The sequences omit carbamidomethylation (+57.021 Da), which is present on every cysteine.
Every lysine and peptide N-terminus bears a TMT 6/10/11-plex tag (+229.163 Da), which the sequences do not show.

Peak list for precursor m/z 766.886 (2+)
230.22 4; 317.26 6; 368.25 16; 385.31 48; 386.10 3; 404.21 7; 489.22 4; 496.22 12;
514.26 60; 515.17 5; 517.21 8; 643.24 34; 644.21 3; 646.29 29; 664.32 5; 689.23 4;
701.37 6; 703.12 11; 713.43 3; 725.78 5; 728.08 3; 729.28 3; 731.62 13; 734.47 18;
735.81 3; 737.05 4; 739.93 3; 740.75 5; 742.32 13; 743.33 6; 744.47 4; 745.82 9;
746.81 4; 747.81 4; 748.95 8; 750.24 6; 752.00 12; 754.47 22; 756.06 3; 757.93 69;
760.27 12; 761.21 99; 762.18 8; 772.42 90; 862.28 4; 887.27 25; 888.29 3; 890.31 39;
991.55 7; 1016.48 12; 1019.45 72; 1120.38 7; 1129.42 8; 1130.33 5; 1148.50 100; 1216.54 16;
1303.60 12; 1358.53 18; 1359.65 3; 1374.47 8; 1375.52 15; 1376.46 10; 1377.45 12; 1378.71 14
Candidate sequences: {"SSLEDEEEPIR": "99%"}
Calculated monoisotopic mass: 1531.7569 Da; Explained intensity: 75%; Bonds covered: 9 of 10; Source protein: G-protein coupled receptor-associated sorting protein 1 (Gprasp1, Q5U4C1); Location: 628-638; Residues the ladder does not order: P9-I10
Peak annotations: 317.26 b1, 368.25 y3-NH3, 385.31 y3, 404.21 b2, 489.22 a3, 496.22 y4-H2O, 514.26 y4, 515.17 y4 iso1, 517.21 b3, 643.24 y5, 644.21 y5 iso1, 646.29 b4, 754.47 y6-H2O, 757.93 p-H2O²⁺, 761.21 b5, 762.18 b5 iso1, 772.42 y6, 887.27 y7, 888.29 y7 iso1, 890.31 b6, 1016.48 y8, 1019.45 b7, 1129.42 y9, 1148.50 b8, 1216.54 y10, 1358.53 b10, 1359.65 b10 iso1

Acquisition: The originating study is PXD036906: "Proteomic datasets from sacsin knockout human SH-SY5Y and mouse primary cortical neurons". Organism: Mus musculus. Enzyme: trypsin. Method used for fragmentation: CID. Fragment masses are of low resolution, good to about 0.5 m/z.